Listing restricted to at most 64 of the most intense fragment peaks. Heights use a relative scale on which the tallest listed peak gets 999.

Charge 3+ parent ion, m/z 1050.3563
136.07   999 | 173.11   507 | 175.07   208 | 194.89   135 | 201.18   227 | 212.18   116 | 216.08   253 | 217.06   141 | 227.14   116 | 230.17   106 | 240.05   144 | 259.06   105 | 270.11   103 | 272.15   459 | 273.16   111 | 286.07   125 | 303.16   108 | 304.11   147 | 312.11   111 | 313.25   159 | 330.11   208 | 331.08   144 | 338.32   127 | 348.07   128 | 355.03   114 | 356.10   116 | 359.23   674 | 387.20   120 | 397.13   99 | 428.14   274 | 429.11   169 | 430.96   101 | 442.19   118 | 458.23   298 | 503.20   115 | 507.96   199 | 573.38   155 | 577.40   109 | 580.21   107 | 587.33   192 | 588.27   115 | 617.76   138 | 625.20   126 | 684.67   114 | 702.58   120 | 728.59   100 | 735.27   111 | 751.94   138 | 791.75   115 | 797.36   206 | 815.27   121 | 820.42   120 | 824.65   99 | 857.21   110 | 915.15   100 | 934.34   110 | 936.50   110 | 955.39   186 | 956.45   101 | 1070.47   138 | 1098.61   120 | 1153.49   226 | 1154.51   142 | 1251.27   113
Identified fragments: nothing assigned
Proposed peptide: unidentified
Precursor neutral mass: 3148.047 Da

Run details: This sample is of Mus musculus origin. What were the spectra measured on? Orbitrap Fusion Lumos. Low-resolution MS/MS; allow 0.5 m/z on fragment masses.